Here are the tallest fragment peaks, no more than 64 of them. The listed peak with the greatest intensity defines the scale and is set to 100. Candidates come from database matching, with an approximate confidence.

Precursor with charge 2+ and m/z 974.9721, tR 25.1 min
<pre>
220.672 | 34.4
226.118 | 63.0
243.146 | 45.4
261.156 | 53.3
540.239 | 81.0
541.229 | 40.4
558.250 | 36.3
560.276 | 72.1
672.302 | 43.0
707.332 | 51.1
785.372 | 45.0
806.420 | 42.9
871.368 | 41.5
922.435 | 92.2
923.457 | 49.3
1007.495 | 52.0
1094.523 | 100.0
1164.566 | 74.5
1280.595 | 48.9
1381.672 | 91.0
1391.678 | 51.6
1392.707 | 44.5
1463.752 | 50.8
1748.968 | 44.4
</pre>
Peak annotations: 261.156 [y2]; 560.276 [y5]; 922.435 [y8]; 1164.566 [y10]; 1391.678 [y12]; 558.250 [b5]; 672.302 [b6]; 785.372 [b7]; 243.146 [y2-H2O]; 540.239 [b5-H2O]; 541.229 [b5-NH3]
Peptide matches:
1. EDNKANIEITNFNNANK | 0.90
PTMs: none
Theoretical neutral mass: 1947.9286 Da
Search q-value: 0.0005
Neutral mass: 1947.930 Da
Order not fixed by the main ion series: E1-A5, E8-I9, T10-F12, N13-A15, N16-K17

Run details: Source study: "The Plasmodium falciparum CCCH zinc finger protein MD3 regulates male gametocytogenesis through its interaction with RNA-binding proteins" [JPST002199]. Conditions of this sample: organism: Plasmodium falciparum. enzyme=trypsin. Fragmentation method: HCD.